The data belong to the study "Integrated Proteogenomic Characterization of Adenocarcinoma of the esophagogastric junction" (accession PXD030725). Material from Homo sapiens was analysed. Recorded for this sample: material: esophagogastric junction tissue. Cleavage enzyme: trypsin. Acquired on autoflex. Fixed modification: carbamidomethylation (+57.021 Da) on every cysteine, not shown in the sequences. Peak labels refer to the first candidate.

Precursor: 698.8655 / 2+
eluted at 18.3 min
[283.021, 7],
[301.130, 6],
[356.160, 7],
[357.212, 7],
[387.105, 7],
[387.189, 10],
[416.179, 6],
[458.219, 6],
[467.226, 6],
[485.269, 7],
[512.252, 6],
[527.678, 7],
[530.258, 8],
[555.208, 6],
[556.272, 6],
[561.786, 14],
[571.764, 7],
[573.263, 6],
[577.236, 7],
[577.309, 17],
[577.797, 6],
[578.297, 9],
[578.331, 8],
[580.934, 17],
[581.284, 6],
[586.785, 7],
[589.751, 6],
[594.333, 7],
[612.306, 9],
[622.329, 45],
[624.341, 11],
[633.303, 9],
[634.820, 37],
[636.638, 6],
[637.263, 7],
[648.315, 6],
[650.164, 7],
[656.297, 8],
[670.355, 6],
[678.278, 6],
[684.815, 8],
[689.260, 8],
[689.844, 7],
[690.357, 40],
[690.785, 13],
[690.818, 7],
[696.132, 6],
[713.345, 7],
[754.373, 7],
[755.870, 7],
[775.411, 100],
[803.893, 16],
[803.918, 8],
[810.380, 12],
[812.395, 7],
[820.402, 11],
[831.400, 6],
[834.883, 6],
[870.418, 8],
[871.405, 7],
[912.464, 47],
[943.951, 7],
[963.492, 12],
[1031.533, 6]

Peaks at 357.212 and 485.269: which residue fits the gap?
Observed 128.057, residue mass 128.059, matched to glutamine (Q).

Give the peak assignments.
775.411 -> y6 | 912.464 -> y7 +H | 577.309 -> y9++ +LQ | 634.820 -> y10++ +D | 357.212 -> b3 +KDL | 485.269 -> b4 +Q | 622.329 -> b5 +H | 512.252 -> y8-NH3++ | 594.333 -> a5 | 690.357 -> precursor-NH3++

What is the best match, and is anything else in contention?
KDLQHPNEFIR - almost certain, 99%

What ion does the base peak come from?
The signal at m/z 775.411 is annotated y6: the last 6 residues (PNEFIR), charge 1+.

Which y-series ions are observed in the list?
y6, y7, y9 and y10.

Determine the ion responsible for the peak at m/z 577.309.
For m/z 577.309, the assignment is y9++: the last 9 residues (LQHPNEFIR), charge 2+.